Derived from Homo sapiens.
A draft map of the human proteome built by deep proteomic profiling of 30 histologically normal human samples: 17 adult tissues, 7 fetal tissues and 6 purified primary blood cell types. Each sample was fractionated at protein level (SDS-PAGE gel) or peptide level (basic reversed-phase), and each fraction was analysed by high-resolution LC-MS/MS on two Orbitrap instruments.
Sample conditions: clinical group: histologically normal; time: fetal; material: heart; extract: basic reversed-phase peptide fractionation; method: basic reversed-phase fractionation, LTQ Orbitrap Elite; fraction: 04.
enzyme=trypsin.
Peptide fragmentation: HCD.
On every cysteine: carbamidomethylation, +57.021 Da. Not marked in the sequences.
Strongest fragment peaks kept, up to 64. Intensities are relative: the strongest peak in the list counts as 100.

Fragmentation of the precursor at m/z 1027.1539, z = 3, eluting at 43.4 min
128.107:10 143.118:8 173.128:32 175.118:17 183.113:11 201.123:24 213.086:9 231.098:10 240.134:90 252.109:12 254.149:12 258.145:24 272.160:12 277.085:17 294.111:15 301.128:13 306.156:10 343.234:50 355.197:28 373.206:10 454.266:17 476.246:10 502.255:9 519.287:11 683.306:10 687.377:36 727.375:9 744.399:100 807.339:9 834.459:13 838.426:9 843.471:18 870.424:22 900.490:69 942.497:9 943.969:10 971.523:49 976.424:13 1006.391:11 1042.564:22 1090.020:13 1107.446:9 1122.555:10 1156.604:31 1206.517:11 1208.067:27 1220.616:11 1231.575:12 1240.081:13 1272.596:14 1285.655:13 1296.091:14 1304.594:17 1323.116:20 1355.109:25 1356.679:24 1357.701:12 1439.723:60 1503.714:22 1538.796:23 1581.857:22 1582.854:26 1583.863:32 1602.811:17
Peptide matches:
1) VTGLTEGNEYEFHVM(ox)AENAAGVGPASGISR (confident)
Mods: oxidation on M15 | Formula: C131H203N37O47S | Calculated mass: 3078.4353 Da | Share of listed intensity explained: 71% | Taxon: Homo sapiens | Measured neutral mass: 3078.440 Da
Peak assignments:
a2: 173.128
y1: 175.118
b2-18: 183.113
b2: 201.123
int. TE-18: 213.086
int. TE: 231.098
b3-18: 240.134
int. VGP: 254.149
b3: 258.145
int. TGL: 272.160
int. TGLT: 373.206
b5-18: 454.266
y5-17: 502.255
y5: 519.287
y7: 687.377
y8-17: 727.375
y8: 744.399
y18-64(2+): 838.426
y9: 843.471
y18(2+): 870.424
y10: 900.490
y19(2+): 943.969
y11: 971.523
y12: 1042.564
y21(2+): 1090.020
y13: 1156.604
y24-64(2+): 1208.067
y24(2+): 1240.081
y25-64(2+): 1272.596
y14: 1285.655
y25-17(2+): 1296.091
y25(2+): 1304.594
y26-64(2+): 1323.116
y26(2+): 1355.109
y15: 1356.679
y16-64: 1439.723
y16: 1503.714
y17-64: 1538.796
y17: 1602.811